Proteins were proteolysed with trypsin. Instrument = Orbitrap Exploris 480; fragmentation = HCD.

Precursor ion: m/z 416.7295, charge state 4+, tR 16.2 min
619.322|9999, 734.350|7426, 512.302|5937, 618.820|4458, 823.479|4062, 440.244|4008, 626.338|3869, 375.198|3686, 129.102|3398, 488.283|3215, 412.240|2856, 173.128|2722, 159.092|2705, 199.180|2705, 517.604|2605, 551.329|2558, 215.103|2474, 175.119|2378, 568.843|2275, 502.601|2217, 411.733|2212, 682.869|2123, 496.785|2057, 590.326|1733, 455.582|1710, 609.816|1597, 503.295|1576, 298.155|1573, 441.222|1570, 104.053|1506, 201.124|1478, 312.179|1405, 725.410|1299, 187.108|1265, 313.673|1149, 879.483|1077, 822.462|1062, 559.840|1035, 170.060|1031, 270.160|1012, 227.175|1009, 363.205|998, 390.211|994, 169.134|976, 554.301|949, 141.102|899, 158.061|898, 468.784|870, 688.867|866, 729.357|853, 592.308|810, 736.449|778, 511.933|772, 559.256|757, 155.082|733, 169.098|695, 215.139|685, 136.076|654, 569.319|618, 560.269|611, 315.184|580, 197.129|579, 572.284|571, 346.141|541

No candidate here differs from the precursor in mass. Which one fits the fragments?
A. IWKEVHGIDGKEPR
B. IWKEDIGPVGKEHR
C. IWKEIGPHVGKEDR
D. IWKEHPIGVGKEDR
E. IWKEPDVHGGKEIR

Answer: B, IWKEDIGPVGKEHR. Matched b and y ions by option: 6 for A, 18 for B, 6 for C, 6 for D and 6 for E.

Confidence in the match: 99%
What each peak is: 159.092 [W immonium], 175.119 [y1], 312.179 [y2], 313.673 [y5^2+], 363.205 [y6^2+], 411.733 [y7^2+], 440.244 [y8^2+], 441.222 [y3], 455.582 [y12^3+], 496.785 [y9^2+], 517.604 [y13^3+], 554.301 [y10^2+], 559.256 [int. WKED], 569.319 [y4], 609.816 [y11-18^2+], 618.820 [y11^2+], 626.338 [y5], 682.869 [y12^2+], 725.410 [y6], 822.462 [y7], 879.483 [y8]
Probable co-eluting peptide: VDMIAER, charge 2, m/z 417.21; its peaks: 215.103 [b2], 346.141 [b3], 375.198 [y3], 488.283 [y4], 619.322 [y5], 734.350 [y6]